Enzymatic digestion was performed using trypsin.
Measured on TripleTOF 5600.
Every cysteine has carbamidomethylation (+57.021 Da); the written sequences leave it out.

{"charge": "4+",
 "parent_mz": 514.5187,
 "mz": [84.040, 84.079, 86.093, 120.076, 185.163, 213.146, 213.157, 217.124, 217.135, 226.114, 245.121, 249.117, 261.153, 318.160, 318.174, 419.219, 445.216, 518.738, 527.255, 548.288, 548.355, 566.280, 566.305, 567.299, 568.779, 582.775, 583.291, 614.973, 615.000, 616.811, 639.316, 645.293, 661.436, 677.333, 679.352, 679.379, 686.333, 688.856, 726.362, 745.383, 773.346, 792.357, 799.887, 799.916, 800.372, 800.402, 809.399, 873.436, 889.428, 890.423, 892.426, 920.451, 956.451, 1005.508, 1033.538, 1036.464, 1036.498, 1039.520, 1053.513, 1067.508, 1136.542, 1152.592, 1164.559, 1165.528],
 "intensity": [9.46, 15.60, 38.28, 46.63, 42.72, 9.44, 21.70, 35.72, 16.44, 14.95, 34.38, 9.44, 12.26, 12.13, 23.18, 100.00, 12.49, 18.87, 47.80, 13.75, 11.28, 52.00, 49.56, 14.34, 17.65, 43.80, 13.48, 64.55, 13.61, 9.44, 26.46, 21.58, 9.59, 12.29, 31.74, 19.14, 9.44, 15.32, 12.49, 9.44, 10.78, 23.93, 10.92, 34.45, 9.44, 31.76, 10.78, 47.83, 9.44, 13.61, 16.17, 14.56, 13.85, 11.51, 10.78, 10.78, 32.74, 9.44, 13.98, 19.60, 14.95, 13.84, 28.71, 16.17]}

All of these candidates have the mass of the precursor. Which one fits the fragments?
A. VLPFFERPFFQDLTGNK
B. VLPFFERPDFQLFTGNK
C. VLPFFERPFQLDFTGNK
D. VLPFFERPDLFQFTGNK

VLPFFERPDFQLFTGNK, option B. Matches (b and y ions) = 8 for A, 11 for B, 9 for C and 9 for D.

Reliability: 99%
What each peak is:
imm(K-NH3)	84.079
a2	185.163
b2	213.157
y2	261.153
y3	318.174
y4	419.219
y5-H2O	548.288
y5	566.280
y15^3	614.973
int PFFER	677.333
y6	679.379
b11^2	688.856
y12^2	726.362
b12^2	745.383
y13^2	799.916
y14^2	873.436
b15-NH3^2	889.428